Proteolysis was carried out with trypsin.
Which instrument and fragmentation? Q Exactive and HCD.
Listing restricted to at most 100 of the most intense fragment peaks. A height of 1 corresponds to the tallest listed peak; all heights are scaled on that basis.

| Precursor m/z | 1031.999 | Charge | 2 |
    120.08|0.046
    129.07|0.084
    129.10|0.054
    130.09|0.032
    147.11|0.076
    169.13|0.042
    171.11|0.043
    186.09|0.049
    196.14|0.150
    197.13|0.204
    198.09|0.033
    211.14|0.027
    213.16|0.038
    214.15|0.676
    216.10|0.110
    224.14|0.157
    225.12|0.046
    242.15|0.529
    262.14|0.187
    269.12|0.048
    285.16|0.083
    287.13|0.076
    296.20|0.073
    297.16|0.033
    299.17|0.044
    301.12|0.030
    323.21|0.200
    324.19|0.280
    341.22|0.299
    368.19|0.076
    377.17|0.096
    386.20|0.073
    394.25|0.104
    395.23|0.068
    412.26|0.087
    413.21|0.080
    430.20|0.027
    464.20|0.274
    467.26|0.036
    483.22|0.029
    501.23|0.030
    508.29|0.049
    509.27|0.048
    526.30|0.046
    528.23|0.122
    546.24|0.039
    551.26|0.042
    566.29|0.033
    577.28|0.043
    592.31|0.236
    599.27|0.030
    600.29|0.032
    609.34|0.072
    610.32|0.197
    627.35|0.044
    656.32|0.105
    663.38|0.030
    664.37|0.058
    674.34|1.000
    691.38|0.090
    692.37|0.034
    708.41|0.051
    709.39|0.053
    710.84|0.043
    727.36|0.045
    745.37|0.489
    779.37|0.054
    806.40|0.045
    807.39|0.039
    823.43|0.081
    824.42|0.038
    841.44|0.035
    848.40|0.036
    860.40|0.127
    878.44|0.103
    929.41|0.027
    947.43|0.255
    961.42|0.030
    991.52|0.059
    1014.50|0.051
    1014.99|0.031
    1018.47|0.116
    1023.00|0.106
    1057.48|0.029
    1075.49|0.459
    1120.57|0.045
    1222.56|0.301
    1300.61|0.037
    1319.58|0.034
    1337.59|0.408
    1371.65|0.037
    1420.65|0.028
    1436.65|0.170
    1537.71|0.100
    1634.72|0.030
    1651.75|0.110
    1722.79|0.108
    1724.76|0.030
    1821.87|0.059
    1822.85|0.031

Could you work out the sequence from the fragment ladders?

The uncharged mass of the precursor at m/z 1031.999 (2+) is 2061.983 Da.

Beginning at water plus a proton (19.018), read the y ions from the C-terminus:
y1 147.11: +128.09 = K
y2 262.14: +115.03 = D
y3 377.17: +115.03 = D
y4 464.20: +87.03 = S
y5 577.28: +113.08 = L/I
y6 674.34: +97.06 = P
y7 745.37: +71.03 = A
y8 860.40: +115.03 = D
y9 947.43: +87.03 = S
y10 1018.47: +71.04 = A
y11 1075.49: +57.02 = G
y12 1222.56: +147.07 = F
y13 1337.59: +115.03 = D
y14 1436.65: +99.06 = V
y15 1537.71: +101.06 = T
y16 1651.75: +114.04 = N
y17 1722.79: +71.04 = A
Final y -> MH+: 340.20 = a gap, left open

b ladder as read from the N-terminus, with a proton (1.007) as the base:
b2 242.15: +241.14 = a gap (could be L/I + Q, in either order)
b3 341.22: +99.07 = V
b4 412.26: +71.04 = A
b5 526.30: +114.04 = N
b6 627.35: +101.05 = T
b8 841.44: +214.09 = a gap (could be D + V, in either order)

These steps get as far as (241.14 Da)VANTVDFGASDAPLSDDK, leaving the gaps open. L is written for L/I.

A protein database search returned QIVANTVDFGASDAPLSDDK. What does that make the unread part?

The gap of 241.14 is QI, calculated 241.143.
Its calculated mass is 2061.985 Da, and the precursor gives 2061.983.

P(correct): 99%
Peak annotations: 147.11 -> y(1) | 262.14 -> y(2) | 377.17 -> y(3) | 464.20 -> y(4) | 577.28 -> y(5) | 674.34 -> y(6) | 745.37 -> y(7) | 860.40 -> y(8) | 947.43 -> y(9) | 1018.47 -> y(10) | 1075.49 -> y(11) | 1222.56 -> y(12) | 1337.59 -> y(13) | 1436.65 -> y(14) | 1537.71 -> y(15) | 1651.75 -> y(16) | 1722.79 -> y(17) | 242.15 -> b(2) | 341.22 -> b(3) | 412.26 -> b(4) | 526.30 -> b(5) | 627.35 -> b(6) | 841.44 -> b(8) | 129.10 -> y(1)-H2O | 130.09 -> y(1)-NH3 | 656.32 -> y(6)-H2O | 727.36 -> y(7)-H2O | 501.23 -> y(10)-NH3^2+ | 1057.48 -> y(11)-H2O | 1319.58 -> y(13)-H2O | 1634.72 -> y(16)-NH3 | 224.14 -> b(2)-H2O | 225.12 -> b(2)-NH3 | 323.21 -> b(3)-H2O | 324.19 -> b(3)-NH3 | 394.25 -> b(4)-H2O | 395.23 -> b(4)-NH3 | 508.29 -> b(5)-H2O | 509.27 -> b(5)-NH3 | 609.34 -> b(6)-H2O | 610.32 -> b(6)-NH3 | 708.41 -> b(7)-H2O | 709.39 -> b(7)-NH3 | 823.43 -> b(8)-H2O | 824.42 -> b(8)-NH3 | 1300.61 -> b(13)-H2O | 1371.65 -> b(14)-H2O | 214.15 -> a(2) | 1023.00 -> parent-H2O^2+ | 129.07 -> GA internal | 171.11 -> VA internal | 186.09 -> AN internal | 198.09 -> NT-H2O internal | 211.14 -> PL internal | 213.16 -> IV internal | 216.10 -> NT internal | 269.12 -> ANT-H2O internal | 285.16 -> VAN internal | 287.13 -> ANT internal | 386.20 -> VANT internal | 430.20 -> NTVD internal | 528.23 -> PLSDD internal | 120.08 -> F immonium